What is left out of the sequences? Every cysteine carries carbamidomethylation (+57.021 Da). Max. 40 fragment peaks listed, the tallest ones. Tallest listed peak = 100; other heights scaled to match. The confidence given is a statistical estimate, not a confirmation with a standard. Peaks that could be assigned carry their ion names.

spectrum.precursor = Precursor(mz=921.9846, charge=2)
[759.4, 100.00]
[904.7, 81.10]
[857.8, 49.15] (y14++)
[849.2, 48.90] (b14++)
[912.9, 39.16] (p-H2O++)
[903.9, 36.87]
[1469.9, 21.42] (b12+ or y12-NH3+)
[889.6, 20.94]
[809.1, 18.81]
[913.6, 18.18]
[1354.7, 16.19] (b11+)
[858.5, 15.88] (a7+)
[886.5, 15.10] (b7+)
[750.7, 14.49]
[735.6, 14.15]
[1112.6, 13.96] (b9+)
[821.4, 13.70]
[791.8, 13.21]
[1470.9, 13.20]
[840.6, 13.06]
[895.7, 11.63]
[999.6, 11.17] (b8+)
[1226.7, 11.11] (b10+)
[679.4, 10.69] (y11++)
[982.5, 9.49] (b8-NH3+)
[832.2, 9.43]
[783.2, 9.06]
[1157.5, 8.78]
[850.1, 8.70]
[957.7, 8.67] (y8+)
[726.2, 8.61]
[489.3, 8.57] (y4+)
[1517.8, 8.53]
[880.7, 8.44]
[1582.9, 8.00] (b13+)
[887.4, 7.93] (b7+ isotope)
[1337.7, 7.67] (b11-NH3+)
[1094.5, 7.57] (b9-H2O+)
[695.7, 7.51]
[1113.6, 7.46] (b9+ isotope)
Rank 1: ELNEERDILNKDLNK
Match confidence: very strong
Precursor error: +3.4 ppm | Backbone bonds with an ion: 9 of 14 | Order not shown by the fragments: L2-E4, E5-D7, D12-L13

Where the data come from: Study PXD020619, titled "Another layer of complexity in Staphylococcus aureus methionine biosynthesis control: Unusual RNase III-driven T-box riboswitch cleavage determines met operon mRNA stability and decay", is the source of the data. This one is from Staphylococcus aureus subsp. aureus str. Newman. The sample: strain: Newman; material: cells; medium: chemically defined medium without methionine; treatment: methionine addition after methionine deprivation; dose: 10 mM methionine; time: 60 min after methionine addition; method: Orbitrap Elite, label-free. For digestion, trypsin was used. The peptide ions were fragmented by CID. Fragment tolerance: 0.5 m/z.